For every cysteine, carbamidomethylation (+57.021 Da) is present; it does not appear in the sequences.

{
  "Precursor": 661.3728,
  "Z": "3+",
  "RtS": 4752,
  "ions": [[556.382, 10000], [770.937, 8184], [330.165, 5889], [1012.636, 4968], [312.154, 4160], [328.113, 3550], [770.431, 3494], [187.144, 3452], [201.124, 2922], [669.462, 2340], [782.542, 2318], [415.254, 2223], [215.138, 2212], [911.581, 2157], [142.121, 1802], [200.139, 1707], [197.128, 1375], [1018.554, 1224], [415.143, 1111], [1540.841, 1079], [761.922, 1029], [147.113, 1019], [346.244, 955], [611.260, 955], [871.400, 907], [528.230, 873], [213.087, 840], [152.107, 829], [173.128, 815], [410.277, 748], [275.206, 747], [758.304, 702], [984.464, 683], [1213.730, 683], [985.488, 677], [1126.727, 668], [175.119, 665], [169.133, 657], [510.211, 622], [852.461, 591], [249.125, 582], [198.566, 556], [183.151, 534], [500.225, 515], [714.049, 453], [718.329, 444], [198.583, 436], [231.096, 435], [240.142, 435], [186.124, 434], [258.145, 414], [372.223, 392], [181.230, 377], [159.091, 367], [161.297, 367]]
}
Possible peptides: {"LTDIPDDSLTELLPIAKK": "99%"}
Formula: C89H152N20O30 | Calculated monoisotopic mass: 1981.0983 Da | Precursor mass error: -0.9 ppm | Explained intensity: 67% | Bonds covered: 11 of 17 | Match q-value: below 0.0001 | From protein: Adenosine 5'-monophosphoramidase HNT1 (SMACR_05912, A0A8S9A0D2) | Position in protein: 66-83
Peak identities: 147.113 y1 | 173.128 internal-SL-CO | 187.144 a2 | 197.128 b2-H2O | 200.139 internal-AK | 201.124 internal-SL | 213.087 internal-PD | 215.138 b2 | 231.096 internal-TE | 275.206 y2 | 312.154 b3-H2O | 328.113 internal-PDD | 330.165 b3 | 346.244 y3 | 410.277 internal-PIAK | 415.143 internal-PDDS | 528.230 internal-PDDSL | 556.382 y5 | 669.462 y6 | 761.922 y14-NH3++ | 770.431 y14++ | 782.542 y7 | 911.581 y8 | 1012.636 y9

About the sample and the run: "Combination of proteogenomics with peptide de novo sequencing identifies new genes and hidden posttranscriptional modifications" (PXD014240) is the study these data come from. Source species: Sordaria macrospora. The sample: strain: R19027 (wild type); genotype: wild type; genome: PRJNA391581; material: mycelium; time: 7 days; medium: BMM liquid medium; method: trypsin digestion, pH 8. Peptides were generated by digestion with trypsin.